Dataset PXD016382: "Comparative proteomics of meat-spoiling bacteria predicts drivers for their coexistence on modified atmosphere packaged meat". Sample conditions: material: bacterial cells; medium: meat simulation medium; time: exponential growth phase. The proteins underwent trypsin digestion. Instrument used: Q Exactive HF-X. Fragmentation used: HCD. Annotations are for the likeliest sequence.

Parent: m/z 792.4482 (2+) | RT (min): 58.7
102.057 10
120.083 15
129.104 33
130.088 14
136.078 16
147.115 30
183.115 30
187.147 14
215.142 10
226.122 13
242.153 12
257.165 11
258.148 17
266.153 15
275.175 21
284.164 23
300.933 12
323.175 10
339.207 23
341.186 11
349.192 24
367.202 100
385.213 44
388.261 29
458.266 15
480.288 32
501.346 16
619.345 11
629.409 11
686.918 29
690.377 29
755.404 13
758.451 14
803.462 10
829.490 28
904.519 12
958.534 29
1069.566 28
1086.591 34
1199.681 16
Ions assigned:
147.115 → y1
275.175 → y2
388.261 → y3
501.346 → y4
629.409 → y5
758.451 → y6
829.490 → y7
958.534 → y8
1086.591 → y9
1199.681 → y10
183.115 → b2
284.164 → b3
385.213 → b4
755.404 → b7
129.104 → y1-H2O
130.088 → y1-NH3
257.165 → y2-H2O
258.148 → y2-NH3
1069.566 → y9-NH3
266.153 → b3-H2O
367.202 → b4-H2O
480.288 → b5-H2O
187.147 → internal TL-CO
215.142 → internal TL
242.153 → internal LQ
102.057 → imm(E)
Candidate: (+26.02)-VGTTLQEAEQILQK (confidence 90%)
Monoisotopic mass: 1582.8566 Da | Precursor mass error: +15.9 ppm | Intensity explained: 73% | Cleavages seen: 12 of 13 | Source protein: Inosine-5'-monophosphate dehydrogenase (guaB, A0A1D2KFH5) | Measured neutral mass: 1582.882 Da